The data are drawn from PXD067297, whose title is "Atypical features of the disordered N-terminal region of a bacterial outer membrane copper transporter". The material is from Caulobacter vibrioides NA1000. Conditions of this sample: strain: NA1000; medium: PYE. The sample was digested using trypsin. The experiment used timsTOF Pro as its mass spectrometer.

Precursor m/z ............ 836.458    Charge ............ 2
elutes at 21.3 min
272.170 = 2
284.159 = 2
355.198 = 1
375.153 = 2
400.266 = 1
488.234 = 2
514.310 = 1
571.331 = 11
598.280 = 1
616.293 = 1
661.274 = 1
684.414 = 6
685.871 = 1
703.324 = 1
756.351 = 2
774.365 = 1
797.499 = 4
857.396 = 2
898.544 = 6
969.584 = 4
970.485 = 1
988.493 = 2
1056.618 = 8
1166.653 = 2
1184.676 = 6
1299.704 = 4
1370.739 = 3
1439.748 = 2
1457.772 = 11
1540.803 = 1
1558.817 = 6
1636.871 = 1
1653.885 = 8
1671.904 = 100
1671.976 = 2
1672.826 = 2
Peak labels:
y2 272.170
b3-H2O 284.159
b4-H2O 355.198
TSAD internal 375.153
y3 400.266
b5 488.234
y4 514.310
y5 571.331
b6-H2O 598.280
b6 616.293
y6 684.414
y13++ 685.871
b7 703.324
b8-H2O 756.351
b8 774.365
y7 797.499
b9-H2O 857.396
y8 898.544
y9 969.584
b10-H2O 970.485
b10 988.493
y10 1056.618
y11-H2O 1166.653
y11 1184.676
y12 1299.704
y13 1370.739
y14-H2O 1439.748
y14 1457.772
y15-H2O 1540.803
y15 1558.817
prec 1671.904
Match: ITSADQSATLIGNKPR
Assignment confidence: almost certain
Molecular formula: C70H122N22O25
Calculated monoisotopic mass: 1670.8951 Da
Intensity explained: 94%
Bond coverage: 14 of 15
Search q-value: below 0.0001
Protein match: TonB-dependent receptor (CCNA_03248, A0A0H3CB68)
Taxon: Caulobacter vibrioides
Order taken from the database: P15-R16